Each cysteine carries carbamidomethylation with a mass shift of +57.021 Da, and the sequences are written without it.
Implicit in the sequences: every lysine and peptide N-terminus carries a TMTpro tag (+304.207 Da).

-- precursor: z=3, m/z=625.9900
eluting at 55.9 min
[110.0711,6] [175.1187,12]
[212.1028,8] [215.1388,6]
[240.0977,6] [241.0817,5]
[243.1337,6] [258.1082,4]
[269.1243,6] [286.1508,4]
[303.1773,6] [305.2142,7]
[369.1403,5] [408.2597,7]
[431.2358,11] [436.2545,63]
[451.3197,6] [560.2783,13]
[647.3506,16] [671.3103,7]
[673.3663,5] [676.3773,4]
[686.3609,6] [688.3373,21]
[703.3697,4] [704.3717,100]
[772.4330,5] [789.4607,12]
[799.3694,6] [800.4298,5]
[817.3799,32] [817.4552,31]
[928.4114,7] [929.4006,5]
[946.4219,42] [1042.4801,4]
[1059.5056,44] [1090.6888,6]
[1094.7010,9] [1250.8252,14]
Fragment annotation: 175.12 [y1]; 303.18 [y2]; 431.24 [y3]; 560.28 [y4]; 688.34 [y5]; 817.38 [y6]; 946.42 [y7]; 1059.51 [y8]; 436.25 [b1]; 647.35 [b3]; 704.37 [b4]; 817.46 [b5]; 286.15 [y2-NH3]; 671.31 [y5-NH3]; 799.37 [y6-H2O]; 928.41 [y7-H2O]; 929.40 [y7-NH3]; 1042.48 [y8-NH3]; 686.36 [b4-H2O]; 800.43 [b5-NH3]; 408.26 [a1]; 676.38 [a4]; 789.46 [a5]; 212.10 [PN internal]; 215.14 [LE-CO internal]; 240.10 [EQ-H2O internal]; 243.13 [LE internal]; 258.11 [EQ internal]; 269.12 [PNG internal]; 305.21 [intact tag]
Proposed peptide: MPNGILEEQEQQR [almost certain]
Modifications: only the fixed ones; Bonds covered: 11 of 12; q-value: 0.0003; From protein: Receptor-type tyrosine-protein phosphatase epsilon (Ptpre, B2GV87); Residues whose order the peaks leave open: P2-N3

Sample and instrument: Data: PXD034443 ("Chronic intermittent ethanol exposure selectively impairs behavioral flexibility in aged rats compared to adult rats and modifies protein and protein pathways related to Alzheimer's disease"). The specimen is from Rattus norvegicus. Recorded for this sample: material: hippocampus; time: aged (70 weeks old at start); tmt mix: ethanol gavage and water gavage rats; fraction: 18. The enzyme used for digestion was trypsin. Instrument of acquisition: Q Exactive HF.